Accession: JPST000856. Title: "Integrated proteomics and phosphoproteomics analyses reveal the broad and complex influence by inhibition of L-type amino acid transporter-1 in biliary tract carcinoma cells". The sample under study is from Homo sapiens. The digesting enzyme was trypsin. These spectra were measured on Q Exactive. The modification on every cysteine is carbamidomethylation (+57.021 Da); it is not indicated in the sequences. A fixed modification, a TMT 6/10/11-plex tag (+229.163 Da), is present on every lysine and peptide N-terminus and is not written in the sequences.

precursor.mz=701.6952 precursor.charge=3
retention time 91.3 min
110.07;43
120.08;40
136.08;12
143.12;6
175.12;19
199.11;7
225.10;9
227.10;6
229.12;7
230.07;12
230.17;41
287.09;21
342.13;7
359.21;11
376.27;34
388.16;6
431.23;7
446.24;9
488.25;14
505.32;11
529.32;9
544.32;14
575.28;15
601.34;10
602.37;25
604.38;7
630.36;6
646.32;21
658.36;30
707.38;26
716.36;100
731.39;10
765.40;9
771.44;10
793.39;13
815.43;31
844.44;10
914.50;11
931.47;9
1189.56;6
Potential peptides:
* EELDVVEESHYIQQR - 90%
Modified residues: only the fixed ones | Formula: C88[13C]4H144N23[15N]O32 | Theoretical neutral mass: 2102.0483 Da | Mass error: +7.3 ppm | Matched intensity: 56% | Protein: DNA excision repair protein ERCC-6-like (ERCC6L, Q2NKX8) | Position in protein: 686-700 | Taxon: Homo sapiens | Measured neutral mass: 2102.064 Da | Order not shown by the fragments: none
Fragment annotation: b4 716.36, Imm-H 110.07, tag ion 230.17, b5 815.43, y5 707.38, y1 175.12, b2 488.25, y4 544.32, Imm-Y 136.08, b1 359.21, b6 914.50, y6 844.44, b3 601.34, y7 931.47, int(SH) 225.10, y3 431.23, int(LD) 229.12, int(SHY) 388.16, y9 1189.56
Probably co-isolated: TDEAFFDSENDPEK/3 at m/z 701.34, with y1 376.27, b2 446.24, y2 505.32, b3 575.28, y3 602.37, b4 646.32, b5 793.39